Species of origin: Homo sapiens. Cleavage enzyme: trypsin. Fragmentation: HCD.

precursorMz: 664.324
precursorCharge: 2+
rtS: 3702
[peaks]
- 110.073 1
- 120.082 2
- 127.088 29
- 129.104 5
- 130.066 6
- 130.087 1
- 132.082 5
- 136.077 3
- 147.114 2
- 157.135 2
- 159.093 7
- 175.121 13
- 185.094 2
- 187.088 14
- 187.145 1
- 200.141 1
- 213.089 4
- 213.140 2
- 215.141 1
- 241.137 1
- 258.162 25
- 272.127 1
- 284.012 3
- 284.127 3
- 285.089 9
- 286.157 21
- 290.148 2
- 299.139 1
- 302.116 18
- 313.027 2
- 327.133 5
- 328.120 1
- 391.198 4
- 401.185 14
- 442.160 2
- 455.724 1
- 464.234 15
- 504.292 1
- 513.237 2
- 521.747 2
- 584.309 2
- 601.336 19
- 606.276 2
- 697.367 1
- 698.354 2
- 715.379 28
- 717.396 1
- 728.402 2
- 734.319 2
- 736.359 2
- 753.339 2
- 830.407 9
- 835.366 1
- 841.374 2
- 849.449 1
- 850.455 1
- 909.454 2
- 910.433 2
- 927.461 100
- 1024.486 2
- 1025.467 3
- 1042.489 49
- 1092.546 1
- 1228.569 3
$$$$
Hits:
  VWDPDNPLTDR | strong
Formula: C58H86N16O20; Monoisotopic mass: 1326.6204 Da; Share of listed intensity explained: 76%; Cleavages seen: 9 of 10
Annotated peaks: 175.121 (y1), 290.148 (y2), 391.198 (y3), 601.336 (y5), 715.379 (y6), 830.407 (y7), 927.461 (y8), 464.234 (y8²⁺), 1042.489 (y9), 521.747 (y9²⁺), 1228.569 (y10), 286.157 (b2), 401.185 (b3), 584.309 (y5-NH3), 697.367 (y6-H2O), 698.354 (y6-NH3), 909.454 (y8-H2O), 910.433 (y8-NH3), 455.724 (y8-NH3²⁺), 1024.486 (y9-H2O), 1025.467 (y9-NH3), 513.237 (y9-NH3²⁺), 606.276 (y10-NH3²⁺), 258.162 (a2), 185.094 (internal DP-CO), 187.145 (internal LT-CO), 213.089 (internal DP), 215.141 (internal LT), 302.116 (internal WD), 327.133 (internal PDN), 442.160 (internal DPDN), 159.093 (imm. W)